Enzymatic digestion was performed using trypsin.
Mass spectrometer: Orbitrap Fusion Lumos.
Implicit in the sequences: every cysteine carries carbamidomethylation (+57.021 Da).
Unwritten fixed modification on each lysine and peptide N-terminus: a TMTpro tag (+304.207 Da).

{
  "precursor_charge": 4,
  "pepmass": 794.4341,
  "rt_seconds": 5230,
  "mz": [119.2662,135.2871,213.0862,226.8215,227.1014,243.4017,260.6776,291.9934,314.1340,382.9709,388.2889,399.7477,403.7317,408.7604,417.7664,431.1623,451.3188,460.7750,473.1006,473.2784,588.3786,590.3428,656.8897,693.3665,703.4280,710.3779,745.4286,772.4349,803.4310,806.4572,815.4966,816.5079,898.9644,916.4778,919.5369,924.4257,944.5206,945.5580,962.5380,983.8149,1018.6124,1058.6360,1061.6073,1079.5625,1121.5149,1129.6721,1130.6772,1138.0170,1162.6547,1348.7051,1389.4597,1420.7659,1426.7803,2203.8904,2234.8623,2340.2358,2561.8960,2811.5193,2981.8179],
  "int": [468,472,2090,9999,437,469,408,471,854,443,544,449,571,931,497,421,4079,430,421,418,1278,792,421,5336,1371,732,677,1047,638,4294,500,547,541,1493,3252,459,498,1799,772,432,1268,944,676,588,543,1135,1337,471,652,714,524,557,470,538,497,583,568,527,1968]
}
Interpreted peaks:
451.3188  y1 +K
588.3786  y2 +H
962.5380  y5 +ATW[Oxidation]
1061.6073  y6 +V
1162.6547  y7 +T
1348.7051  y9 +DA
710.3779  y10^2+ +A
803.4310  y12^2+ +SV
916.4778  y14^2+ +PE
693.3665  b4
806.4572  b5 +I
919.5369  b6 +L
1018.6124  b7 +V
944.5206  y5-18
314.1340  int PES
Candidates:
#1 SSVDILVPDLPESVADATVATW[Oxidation]HK (prob. 70%)